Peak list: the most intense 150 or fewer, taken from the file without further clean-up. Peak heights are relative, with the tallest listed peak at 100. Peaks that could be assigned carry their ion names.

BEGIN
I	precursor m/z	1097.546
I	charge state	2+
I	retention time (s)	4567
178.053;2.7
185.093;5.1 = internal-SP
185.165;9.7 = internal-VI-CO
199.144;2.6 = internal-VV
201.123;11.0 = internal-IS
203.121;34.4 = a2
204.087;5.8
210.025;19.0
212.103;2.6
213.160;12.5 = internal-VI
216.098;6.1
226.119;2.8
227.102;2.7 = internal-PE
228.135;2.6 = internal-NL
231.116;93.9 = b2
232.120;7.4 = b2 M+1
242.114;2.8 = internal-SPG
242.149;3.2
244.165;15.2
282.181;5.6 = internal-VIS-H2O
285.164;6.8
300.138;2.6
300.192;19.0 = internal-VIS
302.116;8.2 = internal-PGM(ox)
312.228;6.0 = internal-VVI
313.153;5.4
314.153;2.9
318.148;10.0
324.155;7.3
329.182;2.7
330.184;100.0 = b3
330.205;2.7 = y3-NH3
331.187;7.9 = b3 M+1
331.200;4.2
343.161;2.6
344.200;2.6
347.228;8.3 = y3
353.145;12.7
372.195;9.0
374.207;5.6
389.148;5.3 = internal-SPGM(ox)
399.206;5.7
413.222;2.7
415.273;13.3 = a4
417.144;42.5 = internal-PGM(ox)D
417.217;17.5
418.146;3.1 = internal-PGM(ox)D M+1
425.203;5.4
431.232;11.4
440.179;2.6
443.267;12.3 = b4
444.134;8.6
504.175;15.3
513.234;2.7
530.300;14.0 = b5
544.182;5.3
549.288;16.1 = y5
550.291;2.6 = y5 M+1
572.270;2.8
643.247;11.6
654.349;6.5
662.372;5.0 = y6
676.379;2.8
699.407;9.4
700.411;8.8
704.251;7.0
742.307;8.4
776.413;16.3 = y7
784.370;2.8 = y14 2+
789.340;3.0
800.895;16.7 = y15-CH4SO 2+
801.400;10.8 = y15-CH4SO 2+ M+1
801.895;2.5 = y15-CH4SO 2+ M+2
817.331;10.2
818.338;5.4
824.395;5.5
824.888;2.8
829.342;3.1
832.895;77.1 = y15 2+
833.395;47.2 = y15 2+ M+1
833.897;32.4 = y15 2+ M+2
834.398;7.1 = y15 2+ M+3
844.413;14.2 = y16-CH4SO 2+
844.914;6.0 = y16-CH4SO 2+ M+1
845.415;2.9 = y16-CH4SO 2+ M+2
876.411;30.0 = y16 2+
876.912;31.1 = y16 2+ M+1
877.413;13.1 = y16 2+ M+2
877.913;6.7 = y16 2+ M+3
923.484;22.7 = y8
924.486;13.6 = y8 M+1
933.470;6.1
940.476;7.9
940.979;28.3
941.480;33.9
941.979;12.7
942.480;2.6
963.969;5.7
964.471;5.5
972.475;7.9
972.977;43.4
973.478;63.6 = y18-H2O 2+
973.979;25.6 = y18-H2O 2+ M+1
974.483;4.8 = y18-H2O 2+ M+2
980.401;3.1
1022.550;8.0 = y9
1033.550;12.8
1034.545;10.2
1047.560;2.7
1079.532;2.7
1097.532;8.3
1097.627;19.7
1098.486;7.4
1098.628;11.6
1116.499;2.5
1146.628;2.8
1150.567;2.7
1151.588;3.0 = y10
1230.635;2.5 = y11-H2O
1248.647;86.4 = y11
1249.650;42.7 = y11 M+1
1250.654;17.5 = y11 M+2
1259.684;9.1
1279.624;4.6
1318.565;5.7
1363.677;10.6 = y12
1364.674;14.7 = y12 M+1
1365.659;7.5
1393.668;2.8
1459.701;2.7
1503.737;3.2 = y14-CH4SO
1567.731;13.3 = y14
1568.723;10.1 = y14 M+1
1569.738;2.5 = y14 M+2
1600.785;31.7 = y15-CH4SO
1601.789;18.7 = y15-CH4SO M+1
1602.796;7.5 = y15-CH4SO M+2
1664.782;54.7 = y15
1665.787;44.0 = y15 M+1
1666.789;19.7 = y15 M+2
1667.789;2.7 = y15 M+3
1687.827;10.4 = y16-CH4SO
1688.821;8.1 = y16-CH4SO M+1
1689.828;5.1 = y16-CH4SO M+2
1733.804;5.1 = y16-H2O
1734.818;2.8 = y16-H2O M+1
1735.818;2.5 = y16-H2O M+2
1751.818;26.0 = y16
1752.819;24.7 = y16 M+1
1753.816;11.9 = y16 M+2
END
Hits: {"MVVISPGM(ox)DPEVFNLSDSLK": "99%"}
Modified residues: oxidation on M8; Chemical formula: C96H156N22O32S2; Share of listed intensity explained: 71%; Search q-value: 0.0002; Species: Porites lobata

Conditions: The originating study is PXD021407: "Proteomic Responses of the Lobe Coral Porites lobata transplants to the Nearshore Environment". The sample analysed here came from Porites lobata. Coral host S9 fraction in 6 M urea, centrifuged to remove zooxanthellae; reduced, alkylated, trypsin-digested; nanoLC C18 (5-35% acetonitrile, 90 min) on Q Exactive, top-20 DDA, triplicate injections, QC every 5th injection. Conditions of this sample: material: coral fragment; extract: host S9 post-mitochondrial protein fraction, tryptic digest. Proteolytic enzyme: trypsin. MS/MS on Q Exactive, fragmentation by HCD.